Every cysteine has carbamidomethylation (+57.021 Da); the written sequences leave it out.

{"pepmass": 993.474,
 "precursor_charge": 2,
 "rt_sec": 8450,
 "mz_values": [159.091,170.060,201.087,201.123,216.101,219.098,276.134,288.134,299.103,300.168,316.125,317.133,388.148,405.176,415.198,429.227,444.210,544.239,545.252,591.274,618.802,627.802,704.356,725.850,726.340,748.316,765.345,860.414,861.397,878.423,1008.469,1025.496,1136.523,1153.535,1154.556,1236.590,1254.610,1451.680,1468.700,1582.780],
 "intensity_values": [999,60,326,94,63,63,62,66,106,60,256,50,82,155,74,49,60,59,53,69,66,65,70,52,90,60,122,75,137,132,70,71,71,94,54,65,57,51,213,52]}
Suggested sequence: YGINTTDIFQTVDLWEA
Conf.: 99%
Modified residues: none | Intensity explained: 71% | Bond coverage: 8 of 16 | Precursor neutral mass: 1984.933 Da | Stretches of unproven order: Y1-D7, V12-D13, E16-A17
Annotation:
ion	m/z
immonium W	159.09
y2-H2O	201.09
internal TV	201.12
y2	219.10
internal FQ	276.13
internal LW	300.17
y3	405.18
internal DLW	415.20
internal QTVD	444.21
internal DLWE	544.24
b7-NH3	748.32
b7	765.35
b8-H2O	860.41
b8-NH3	861.40
b8	878.42
b9-NH3	1008.47
b9	1025.50
b10-NH3	1136.52
b10	1153.54
b11-H2O	1236.59
b11	1254.61
b13-NH3	1451.68
b13	1468.70

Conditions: This sample is of Cricetulus griseus origin. Conditions of this sample: strain: CHO-K1 (monoclonal antibody producing); material: cells; medium: SFM-II; treatment: 37 °C (no shift). Digestion enzyme: trypsin. The peptide ions were fragmented by HCD; the mass spectrometer was Orbitrap Eclipse.